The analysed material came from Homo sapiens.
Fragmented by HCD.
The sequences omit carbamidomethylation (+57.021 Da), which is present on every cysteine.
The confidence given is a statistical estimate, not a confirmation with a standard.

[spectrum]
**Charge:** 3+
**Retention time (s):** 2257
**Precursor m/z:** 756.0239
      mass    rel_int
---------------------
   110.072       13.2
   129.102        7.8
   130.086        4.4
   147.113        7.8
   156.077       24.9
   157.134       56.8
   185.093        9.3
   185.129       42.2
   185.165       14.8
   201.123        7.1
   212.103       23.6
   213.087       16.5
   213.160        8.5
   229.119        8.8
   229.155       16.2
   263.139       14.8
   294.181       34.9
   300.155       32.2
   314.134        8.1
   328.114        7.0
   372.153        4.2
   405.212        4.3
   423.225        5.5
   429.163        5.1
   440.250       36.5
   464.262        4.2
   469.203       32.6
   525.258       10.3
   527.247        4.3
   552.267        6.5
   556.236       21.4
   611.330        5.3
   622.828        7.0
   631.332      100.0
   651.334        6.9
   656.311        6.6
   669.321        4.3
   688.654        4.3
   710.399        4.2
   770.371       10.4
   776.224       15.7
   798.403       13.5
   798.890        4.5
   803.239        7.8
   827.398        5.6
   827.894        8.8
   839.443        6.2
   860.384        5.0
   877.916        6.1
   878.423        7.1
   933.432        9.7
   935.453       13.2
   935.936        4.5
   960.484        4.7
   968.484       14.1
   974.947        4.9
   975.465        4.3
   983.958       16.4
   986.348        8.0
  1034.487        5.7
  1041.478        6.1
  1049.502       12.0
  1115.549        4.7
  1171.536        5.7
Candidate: ALDPDTGPNTLHTYTLSPSEH
Confidence: confident, 99%
Alternative assignments: none
Modifications: none; Intensity explained: 42%; Source protein: Protocadherin-12 (PCDH12, Q9NPG4); Residues: 159-179; Protein's organism: Homo sapiens; Measured neutral mass: 2265.050 Da; Order taken from the database: A1-L2, P4-D5, P8-L11, S19-E20
Assigned peaks: imm H (110.072) | y1 (156.077) | a2 (157.134) | b2 (185.129) | b3 (300.155) | int(PDT) (314.134) | int(DPD) (328.114) | y3 (372.153) | int(DPDT) (429.163) | y4 (469.203) | y5 (556.236) | y18(3+) (656.311) | y6 (669.321) | y7 (770.371) | y14(2+) (798.890) | y15(2+) (827.398) | y15(2+) M+1 (827.894) | y16(2+) (877.916) | y16(2+) M+1 (878.423) | y8 (933.432) | y18-H2O(2+) (974.947) | y18(2+) (983.958) | y9 (1034.487) | y19(2+) (1041.478) | y10 (1171.536)